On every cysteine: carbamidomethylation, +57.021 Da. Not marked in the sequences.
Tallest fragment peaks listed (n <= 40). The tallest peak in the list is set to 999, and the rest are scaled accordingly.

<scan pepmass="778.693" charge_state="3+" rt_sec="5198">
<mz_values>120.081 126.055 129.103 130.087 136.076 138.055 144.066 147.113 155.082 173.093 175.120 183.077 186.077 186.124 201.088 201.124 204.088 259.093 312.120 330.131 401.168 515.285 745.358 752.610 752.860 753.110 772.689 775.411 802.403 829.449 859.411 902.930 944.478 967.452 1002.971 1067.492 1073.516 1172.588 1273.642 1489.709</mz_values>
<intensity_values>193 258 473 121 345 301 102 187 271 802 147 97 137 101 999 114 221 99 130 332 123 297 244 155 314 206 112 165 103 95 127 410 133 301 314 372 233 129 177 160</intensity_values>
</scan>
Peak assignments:
m/z 129.103: y1-H2O
m/z 130.087: y1-NH3
m/z 147.113: y1
m/z 173.093: a2
m/z 183.077: b2-H2O
m/z 186.124: internal GK
m/z 201.088: b2
m/z 201.124: y2-NH3
m/z 259.093: internal EE
m/z 312.120: b3-H2O
m/z 330.131: b3
m/z 401.168: b4
m/z 515.285: y5
m/z 745.358: y14++
m/z 772.689: parent-H2O+++
m/z 829.449: y8
m/z 859.411: y16++
m/z 902.930: y17++
m/z 944.478: y9
m/z 967.452: y18++
m/z 1002.971: y19++
m/z 1067.492: y20++
m/z 1073.516: y10
m/z 1172.588: y11
m/z 1273.642: y12
m/z 1489.709: y14
Match: AEEAESDISETVEDEGKPEAAK - secure
PTMs: none
Elemental formula: C95H152N24O44
Explained intensity: 70%
Bond coverage: 13 of 21
Protein: DNA-(apurinic or apyrimidinic site) endonuclease (101739740, A0A8R1WKP2)
Location: 180-201

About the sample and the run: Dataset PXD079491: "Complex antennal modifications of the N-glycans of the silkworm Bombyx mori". The sample material stems from Bombyx mori. Experimental condition: extract: HILIC glycopeptide enrichment, trypsin in-solution digest. The proteins had been digested by trypsin. Data were collected with HCD fragmentation on Q Exactive HF.